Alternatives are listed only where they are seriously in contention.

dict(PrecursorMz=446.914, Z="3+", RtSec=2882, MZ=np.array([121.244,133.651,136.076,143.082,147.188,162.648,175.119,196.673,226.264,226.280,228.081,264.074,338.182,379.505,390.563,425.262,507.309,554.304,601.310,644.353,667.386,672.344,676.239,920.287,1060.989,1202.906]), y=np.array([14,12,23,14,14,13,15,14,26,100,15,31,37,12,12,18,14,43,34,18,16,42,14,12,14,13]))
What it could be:
1) FRPEAALELHR (high, 99%)
PTMs: none; Share of listed intensity explained: 32%; Bond coverage: 5 of 10; Source protein: Uncharacterized protein (CHLRE_10g452450v5, A0A2K3DB95)
Annotated peaks:
175.119 y(1)
425.262 y(3)
554.304 y(4)
601.310 b(5)
644.353 a(6)
667.386 y(5)
672.344 b(6)

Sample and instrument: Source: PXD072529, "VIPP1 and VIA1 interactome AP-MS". Species listed for the study: Synechocystis sp. PCC 6803 and Chlamydomonas reinhardtii. Proteins were proteolysed with trypsin. MS2 fragmentation method: HCD.